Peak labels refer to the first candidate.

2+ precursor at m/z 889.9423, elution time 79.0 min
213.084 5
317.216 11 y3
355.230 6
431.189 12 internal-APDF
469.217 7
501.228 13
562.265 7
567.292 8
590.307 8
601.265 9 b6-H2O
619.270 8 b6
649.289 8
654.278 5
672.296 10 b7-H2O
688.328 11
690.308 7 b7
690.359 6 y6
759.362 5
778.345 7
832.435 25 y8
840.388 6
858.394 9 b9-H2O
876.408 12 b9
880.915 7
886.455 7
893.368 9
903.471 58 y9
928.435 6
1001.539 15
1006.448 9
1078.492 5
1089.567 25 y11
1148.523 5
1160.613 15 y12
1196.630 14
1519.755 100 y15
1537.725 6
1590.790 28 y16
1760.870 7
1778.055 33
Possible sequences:
1. STAPDFASVAAAC[+57.0215]NVAVK - fairly high, 90%
Molecular formula: C76H123N21O26S | Calculated mass: 1777.8669 Da | Bonds covered: 8 of 17 | Measured neutral mass: 1777.870 Da

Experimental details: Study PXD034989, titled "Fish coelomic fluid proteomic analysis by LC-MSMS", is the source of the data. enzyme=trypsin. Acquisition instrument: timsTOF Pro.